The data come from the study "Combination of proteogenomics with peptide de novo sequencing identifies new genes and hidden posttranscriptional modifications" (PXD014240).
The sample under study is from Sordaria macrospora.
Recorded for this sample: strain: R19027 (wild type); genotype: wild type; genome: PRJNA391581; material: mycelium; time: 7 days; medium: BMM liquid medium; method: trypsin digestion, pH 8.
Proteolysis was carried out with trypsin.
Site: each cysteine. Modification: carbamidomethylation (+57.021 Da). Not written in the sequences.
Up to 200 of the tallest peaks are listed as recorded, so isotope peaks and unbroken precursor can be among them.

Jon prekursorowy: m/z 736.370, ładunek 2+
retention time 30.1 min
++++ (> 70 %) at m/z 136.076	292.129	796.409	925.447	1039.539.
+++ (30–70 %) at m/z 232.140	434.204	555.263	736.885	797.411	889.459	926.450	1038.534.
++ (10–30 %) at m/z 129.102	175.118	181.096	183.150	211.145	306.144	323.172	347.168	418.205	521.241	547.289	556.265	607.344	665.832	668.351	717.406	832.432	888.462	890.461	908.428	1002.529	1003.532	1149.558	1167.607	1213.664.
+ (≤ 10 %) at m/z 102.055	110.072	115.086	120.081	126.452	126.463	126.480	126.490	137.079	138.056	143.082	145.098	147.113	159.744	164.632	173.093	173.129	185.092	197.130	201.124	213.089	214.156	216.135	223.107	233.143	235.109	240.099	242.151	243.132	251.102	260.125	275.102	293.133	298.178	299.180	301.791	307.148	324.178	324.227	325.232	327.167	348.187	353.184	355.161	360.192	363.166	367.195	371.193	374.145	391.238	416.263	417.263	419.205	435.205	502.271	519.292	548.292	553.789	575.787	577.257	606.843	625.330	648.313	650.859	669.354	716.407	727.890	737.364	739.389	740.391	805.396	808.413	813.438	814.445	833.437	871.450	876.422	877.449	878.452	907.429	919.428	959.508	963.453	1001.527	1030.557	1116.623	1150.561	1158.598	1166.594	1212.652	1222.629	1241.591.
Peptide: AAYQIEGAIHADGR, secure
Mods: none
Formula: C63H98N20O21
Calculated mass: 1470.7215 Da
Bond coverage: 12 of 13
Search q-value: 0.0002
From protein: beta-glucosidase (SMACR_02293, A0A8S8ZHS7)
Protein positions: 14-27
Fragment annotation: y9 at 925.447, imm. Y at 136.076, y8 at 796.409, internal YQ at 292.129, y9 M+1 at 926.450, y2 at 232.140, y5 at 555.263, y10 at 1038.534, b4 at 434.204, y8 M+1 at 797.411, y11-NH3 at 1149.558, y6 at 668.351, y4 at 418.205, b3 at 306.144, y9-NH3 at 908.428, y1 at 175.118, y5 M+1 at 556.265, y3 at 347.168, b5 at 547.289, y6 M+1 at 669.354, internal YQ M+1 at 293.133, y11-NH3 M+1 at 1150.561, internal QI-CO at 214.156, y7 at 739.389, a5 at 519.292, internal AYQ at 363.166, b2 at 143.082, b4 M+1 at 435.205, y11 at 1166.594, imm. H at 110.072, internal IE at 243.132, imm. Y M+1 at 137.079, internal AY at 235.109, internal QI at 242.151, y7 M+1 at 740.391, a2 at 115.086, internal QIE at 371.193, internal QIE-H2O at 353.184, b5 M+1 at 548.292, imm. E at 102.055, b3 M+1 at 307.148, y4 M+1 at 419.205, y2 M+1 at 233.143